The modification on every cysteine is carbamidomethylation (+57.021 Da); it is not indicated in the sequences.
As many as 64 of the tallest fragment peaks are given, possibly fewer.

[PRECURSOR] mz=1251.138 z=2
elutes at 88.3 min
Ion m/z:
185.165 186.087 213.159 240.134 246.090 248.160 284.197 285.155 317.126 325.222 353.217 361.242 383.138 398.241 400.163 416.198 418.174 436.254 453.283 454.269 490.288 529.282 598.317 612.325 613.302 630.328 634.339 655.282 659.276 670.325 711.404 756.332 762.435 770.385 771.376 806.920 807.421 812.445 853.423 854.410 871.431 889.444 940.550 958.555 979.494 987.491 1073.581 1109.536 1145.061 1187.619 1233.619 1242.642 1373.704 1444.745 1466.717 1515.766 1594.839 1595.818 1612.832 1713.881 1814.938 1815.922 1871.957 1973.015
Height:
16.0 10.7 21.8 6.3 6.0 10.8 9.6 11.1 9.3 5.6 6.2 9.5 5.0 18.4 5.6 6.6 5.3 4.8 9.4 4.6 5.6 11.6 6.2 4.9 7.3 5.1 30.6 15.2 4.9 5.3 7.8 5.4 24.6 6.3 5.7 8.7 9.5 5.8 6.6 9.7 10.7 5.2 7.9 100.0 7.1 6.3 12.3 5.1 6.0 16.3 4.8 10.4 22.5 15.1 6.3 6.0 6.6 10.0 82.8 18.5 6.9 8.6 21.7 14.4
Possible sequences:
1. IVANMTGTTPAAWNDPVKGSELTK | confident
Modified residues: none | Theoretical neutral mass: 2500.2632 Da | Intensity explained: 81% | Bonds covered: 19 of 23 | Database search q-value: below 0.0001 | From protein: Sugar ABC transporter, periplasmic sugar-binding protein (SPO0379, Q5LXG2)
Assigned peaks:
958.555 y9
1612.832 y15
634.339 y6
762.435 y7
1373.704 y12
213.159 b2
1871.957 y18
1713.881 y16
398.241 b4
1187.619 y11
185.165 a2
655.282 PAAWND internal
1444.745 y13
1073.581 y10
529.282 b5
285.155 VAN internal
248.160 y2
871.431 b9-H2O
186.087 AN internal
1595.818 y15-NH3
284.197 b3
361.242 y3
807.421 y15++ isotope
317.126 ANM internal
806.920 y15++
940.550 y9-H2O
613.302 b6-NH3
1814.938 y17
416.198 VANM internal
240.134 PAA internal
770.385 b8-H2O
598.317 PVKGSE internal
1515.766 y14
1145.061 y22++
246.090 NM internal
771.376 b8-NH3
490.288 y4
325.222 PVK internal
418.174 ANMT internal
670.325 b7-NH3
889.444 b9
630.328 b6
1109.536 y21++

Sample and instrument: Species listed for the study: Alteromonas macleodii and Ruegeria pomeroyi DSS-3. The sample was digested using trypsin. Which instrument? Orbitrap Fusion.